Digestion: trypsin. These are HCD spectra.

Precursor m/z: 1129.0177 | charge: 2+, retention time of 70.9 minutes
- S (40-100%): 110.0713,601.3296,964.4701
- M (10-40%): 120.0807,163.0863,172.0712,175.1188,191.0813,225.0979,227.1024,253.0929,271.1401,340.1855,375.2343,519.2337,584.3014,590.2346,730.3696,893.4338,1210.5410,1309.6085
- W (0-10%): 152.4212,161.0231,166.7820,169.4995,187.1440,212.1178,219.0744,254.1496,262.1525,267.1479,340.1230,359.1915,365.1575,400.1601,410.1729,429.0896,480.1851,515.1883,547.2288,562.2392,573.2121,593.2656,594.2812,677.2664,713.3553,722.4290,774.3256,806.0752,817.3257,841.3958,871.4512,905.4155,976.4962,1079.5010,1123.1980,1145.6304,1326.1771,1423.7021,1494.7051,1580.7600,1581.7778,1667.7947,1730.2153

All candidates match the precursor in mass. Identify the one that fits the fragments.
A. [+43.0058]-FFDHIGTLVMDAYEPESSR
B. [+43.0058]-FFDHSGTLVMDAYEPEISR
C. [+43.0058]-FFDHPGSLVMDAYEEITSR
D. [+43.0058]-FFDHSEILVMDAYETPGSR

Result: B, [+43.0058]-FFDHSGTLVMDAYEPEISR.

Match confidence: 0.99
Annotated peaks: immonium H = 110.0713 | immonium F = 120.0807 | a1 = 163.0863 | y1 = 175.1188 | b1 = 191.0813 | int(HS) = 225.0979 | int(EP) = 227.1024 | int(DH) = 253.0929 | y2 = 262.1525 | int(DHS) = 340.1230 | int(PEI) = 340.1855 | int(SGTL) = 359.1915 | y3 = 375.2343 | int(FDH) = 400.1601 | a4 = 562.2392 | y5-NH3 = 584.3014 | b4 = 590.2346 | y5 = 601.3296 | b5 = 677.2664 | y6 = 730.3696 | b7-H2O = 817.3257 | y7 = 893.4338 | y8 = 964.4701 | y9 = 1079.5010 | y10 = 1210.5410 | y11 = 1309.6085 | y14 = 1580.7600 | y15 = 1667.7947